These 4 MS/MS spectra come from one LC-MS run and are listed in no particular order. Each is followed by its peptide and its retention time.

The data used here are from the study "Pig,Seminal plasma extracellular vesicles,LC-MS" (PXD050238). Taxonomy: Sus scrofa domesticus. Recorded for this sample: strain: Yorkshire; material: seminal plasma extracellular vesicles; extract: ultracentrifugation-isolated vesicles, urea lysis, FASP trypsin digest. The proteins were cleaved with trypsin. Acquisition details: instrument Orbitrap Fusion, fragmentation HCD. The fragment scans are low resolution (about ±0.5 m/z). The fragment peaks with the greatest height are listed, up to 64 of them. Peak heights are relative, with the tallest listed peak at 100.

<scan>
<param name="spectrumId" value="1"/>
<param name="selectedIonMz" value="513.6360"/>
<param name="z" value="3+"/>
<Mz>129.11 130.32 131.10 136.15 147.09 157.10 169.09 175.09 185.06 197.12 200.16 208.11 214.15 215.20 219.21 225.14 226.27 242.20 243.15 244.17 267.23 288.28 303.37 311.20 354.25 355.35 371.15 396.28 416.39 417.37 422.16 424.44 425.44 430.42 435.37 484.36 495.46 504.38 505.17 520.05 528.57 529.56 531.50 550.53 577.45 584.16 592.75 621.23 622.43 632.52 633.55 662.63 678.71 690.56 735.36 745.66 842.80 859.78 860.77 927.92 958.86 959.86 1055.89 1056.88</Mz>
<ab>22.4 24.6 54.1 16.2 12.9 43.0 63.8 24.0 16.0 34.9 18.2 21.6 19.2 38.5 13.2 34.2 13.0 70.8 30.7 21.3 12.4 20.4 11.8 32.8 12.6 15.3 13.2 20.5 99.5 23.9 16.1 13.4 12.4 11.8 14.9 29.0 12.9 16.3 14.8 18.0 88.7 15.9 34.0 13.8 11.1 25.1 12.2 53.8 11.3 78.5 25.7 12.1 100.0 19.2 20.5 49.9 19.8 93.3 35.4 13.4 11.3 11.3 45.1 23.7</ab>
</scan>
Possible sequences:
1) LQLEPVNITDLRK: 0.99
Interpreted peaks: 130.32 -> y1-NH3, 147.09 -> y1, 242.20 -> b2, 303.37 -> y2, 355.35 -> b3, 416.39 -> y3, 417.37 -> y3 M+1, 430.42 -> y7 2+, 484.36 -> b4, 528.57 -> y9 2+, 531.50 -> y4, 632.52 -> y5, 633.55 -> y5 M+1, 745.66 -> y6, 859.78 -> y7, 860.77 -> y7 M+1, 958.86 -> y8, 1055.89 -> y9, 1056.88 -> y9 M+1
Retention time: 49.2 min

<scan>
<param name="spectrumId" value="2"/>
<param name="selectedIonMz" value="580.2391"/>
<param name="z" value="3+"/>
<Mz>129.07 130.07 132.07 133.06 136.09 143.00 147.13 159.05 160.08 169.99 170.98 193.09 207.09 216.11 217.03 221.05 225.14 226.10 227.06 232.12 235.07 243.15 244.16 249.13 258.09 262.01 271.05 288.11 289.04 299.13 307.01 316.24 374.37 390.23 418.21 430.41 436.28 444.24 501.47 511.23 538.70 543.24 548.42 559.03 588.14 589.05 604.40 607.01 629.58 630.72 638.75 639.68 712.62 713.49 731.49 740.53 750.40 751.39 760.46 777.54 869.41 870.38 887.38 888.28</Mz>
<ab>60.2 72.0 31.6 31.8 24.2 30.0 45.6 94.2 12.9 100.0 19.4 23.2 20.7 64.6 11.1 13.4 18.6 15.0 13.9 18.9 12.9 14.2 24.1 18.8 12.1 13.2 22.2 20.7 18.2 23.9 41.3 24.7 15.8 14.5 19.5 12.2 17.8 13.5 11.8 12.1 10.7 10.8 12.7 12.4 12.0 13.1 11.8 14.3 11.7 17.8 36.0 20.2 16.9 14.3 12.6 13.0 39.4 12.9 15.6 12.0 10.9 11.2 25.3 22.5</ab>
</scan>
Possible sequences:
1) WEFTC[+57.0215]QHGEQEC[+57.0215]K: 0.99
Interpreted peaks: 129.07 -> y1-H2O, 147.13 -> y1, 159.05 -> immonium W, 288.11 -> a2, 307.01 -> y2, 316.24 -> b2, 436.28 -> y3, 444.24 -> y7 2+, 588.14 -> y9 2+ or b9 2+, 638.75 -> y10 2+, 712.62 -> y11 2+, 750.40 -> y6, 751.39 -> y6 M+1, 887.38 -> y7
Retention time: 20.7 min

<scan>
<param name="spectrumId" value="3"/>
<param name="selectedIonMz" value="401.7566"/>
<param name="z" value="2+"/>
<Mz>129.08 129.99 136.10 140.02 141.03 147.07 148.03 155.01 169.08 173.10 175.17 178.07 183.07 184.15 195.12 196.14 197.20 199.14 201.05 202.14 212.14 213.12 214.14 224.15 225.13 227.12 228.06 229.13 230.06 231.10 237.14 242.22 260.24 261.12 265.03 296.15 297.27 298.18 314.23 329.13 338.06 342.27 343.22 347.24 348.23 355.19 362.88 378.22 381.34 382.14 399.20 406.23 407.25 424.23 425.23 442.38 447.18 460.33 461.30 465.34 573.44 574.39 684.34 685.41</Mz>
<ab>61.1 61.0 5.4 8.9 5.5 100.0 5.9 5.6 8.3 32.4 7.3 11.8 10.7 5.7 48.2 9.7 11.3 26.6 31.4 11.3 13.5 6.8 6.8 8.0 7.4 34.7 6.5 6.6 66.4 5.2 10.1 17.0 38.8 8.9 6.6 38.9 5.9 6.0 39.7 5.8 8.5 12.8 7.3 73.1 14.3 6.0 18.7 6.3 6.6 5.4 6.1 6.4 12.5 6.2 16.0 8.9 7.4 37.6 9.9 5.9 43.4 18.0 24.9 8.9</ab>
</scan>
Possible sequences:
1) TQLLSIK: 0.99
Interpreted peaks: 129.08 -> y1-H2O, 147.07 -> y1, 212.14 -> b2-H2O, 230.06 -> b2, 242.22 -> y2-H2O, 260.24 -> y2, 329.13 -> y3-H2O, 343.22 -> b3, 347.24 -> y3, 460.33 -> y4, 461.30 -> y4 M+1, 573.44 -> y5, 574.39 -> y5 M+1
Retention time: 30.3 min

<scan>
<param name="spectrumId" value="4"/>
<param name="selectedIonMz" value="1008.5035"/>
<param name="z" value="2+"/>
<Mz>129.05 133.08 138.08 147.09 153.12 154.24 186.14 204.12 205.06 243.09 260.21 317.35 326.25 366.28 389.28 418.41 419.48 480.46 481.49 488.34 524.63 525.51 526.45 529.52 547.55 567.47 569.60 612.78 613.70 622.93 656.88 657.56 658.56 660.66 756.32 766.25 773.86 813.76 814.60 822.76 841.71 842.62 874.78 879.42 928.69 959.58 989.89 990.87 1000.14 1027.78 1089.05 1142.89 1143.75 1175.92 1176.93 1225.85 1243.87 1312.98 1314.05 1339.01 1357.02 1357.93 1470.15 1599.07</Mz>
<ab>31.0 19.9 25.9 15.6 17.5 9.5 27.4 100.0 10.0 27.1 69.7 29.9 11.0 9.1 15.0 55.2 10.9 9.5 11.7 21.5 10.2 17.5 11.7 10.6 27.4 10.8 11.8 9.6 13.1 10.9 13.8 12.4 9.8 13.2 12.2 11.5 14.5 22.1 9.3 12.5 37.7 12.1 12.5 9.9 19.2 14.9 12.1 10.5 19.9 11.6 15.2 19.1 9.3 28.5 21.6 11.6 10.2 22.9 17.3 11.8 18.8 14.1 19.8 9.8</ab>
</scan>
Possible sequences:
1) VC[+57.0215]IDSEHSVDTLLETLGK: 0.99
Interpreted peaks: 204.12 -> y2, 260.21 -> b2, 317.35 -> y3, 418.41 -> y4, 419.48 -> y4 M+1, 488.34 -> b4, 529.52 -> y5-H2O, 547.55 -> y5, 660.66 -> y6, 773.86 -> y7, 813.76 -> y15-H2O 2+ or a7, 822.76 -> y15 2+, 841.71 -> b7, 842.62 -> b7 M+1, 874.78 -> y8, 879.42 -> y16 2+, 928.69 -> b8, 989.89 -> y9, 1027.78 -> b9, 1089.05 -> y10, 1142.89 -> b10, 1143.75 -> b10 M+1, 1175.92 -> y11, 1176.93 -> y11 M+1, 1225.85 -> b11-H2O, 1243.87 -> b11, 1312.98 -> y12, 1314.05 -> y12 M+1, 1357.02 -> b12, 1357.93 -> b12 M+1, 1599.07 -> b14
Retention time: 63.8 min